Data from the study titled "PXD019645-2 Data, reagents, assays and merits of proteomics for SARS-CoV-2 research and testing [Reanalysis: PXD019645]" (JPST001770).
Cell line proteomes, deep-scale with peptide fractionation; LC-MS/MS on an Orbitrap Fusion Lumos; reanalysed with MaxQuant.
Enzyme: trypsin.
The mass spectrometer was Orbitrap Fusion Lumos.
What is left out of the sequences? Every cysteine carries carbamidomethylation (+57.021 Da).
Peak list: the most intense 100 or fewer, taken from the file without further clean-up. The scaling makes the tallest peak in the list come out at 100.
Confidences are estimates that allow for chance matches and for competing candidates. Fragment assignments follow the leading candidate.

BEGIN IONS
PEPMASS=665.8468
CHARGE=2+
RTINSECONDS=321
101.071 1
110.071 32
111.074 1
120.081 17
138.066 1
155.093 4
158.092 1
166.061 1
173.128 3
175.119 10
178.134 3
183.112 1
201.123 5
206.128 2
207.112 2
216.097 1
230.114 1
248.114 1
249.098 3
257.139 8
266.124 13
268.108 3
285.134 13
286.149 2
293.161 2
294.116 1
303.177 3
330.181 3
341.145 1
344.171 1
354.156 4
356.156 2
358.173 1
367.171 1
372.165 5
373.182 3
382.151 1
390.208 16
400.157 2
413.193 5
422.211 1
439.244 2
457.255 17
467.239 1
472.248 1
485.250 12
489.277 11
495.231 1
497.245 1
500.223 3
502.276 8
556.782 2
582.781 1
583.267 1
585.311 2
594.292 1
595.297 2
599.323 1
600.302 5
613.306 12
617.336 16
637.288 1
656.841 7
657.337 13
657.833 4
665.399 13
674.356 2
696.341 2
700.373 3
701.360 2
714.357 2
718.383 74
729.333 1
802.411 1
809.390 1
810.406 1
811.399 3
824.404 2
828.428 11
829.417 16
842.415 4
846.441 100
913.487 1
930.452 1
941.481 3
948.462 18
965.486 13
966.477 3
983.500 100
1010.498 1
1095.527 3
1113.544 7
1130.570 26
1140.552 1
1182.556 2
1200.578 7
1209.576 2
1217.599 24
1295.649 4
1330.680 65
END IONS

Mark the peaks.
175.119: y1
303.177: y2
390.208: y3
489.277: y4
617.336: y5
718.383: y6
846.441: y7
983.500: y8
1130.570: y9
1217.599: y10
201.123: b2
485.250: b4
613.306: b5
714.357: b6
842.415: b7
941.481: b8
158.092: y1-NH3
286.149: y2-NH3
373.182: y3-NH3
472.248: y4-NH3
599.323: y5-H2O
700.373: y6-H2O
701.360: y6-NH3
828.428: y7-H2O
829.417: y7-NH3
965.486: y8-H2O
966.477: y8-NH3
1113.544: y9-NH3
556.782: y9-H2O++
1200.578: y10-NH3
183.112: b2-H2O
330.181: b3-H2O
467.239: b4-H2O
595.297: b5-H2O
696.341: b6-H2O
824.404: b7-H2O
413.193: b7-NH3++
1010.498: b9-H2O
173.128: a2
457.255: a4
585.311: a5
913.487: a8
656.841: p-H2O++
657.337: p-NH3++
1330.680: p
216.097: int SQ
230.114: int QT
257.139: int FH-CO
266.124: int HQ
285.134: int FH
354.156: int SFH-H2O
358.173: int QTQ
367.171: int HQT
372.165: int SFH
495.231: int HQTQ
500.223: int SFHQ
101.071: Imm-Q
110.071: Imm-H
120.081: Imm-F
111.074: Imm-H iso1
657.833: p-NH3++ iso1

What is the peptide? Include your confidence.
LSFHQTQVSQR [secure, 99%]

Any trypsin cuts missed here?
None were missed.

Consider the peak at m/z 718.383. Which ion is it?
m/z 718.383, ion y6, the last 6 residues (TQVSQR), charge 1+.

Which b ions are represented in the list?
b2, b4, b5, b6, b7 and b8.

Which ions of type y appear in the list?
y1, y2, y3, y4, y5, y6, y7, y8, y9 and y10.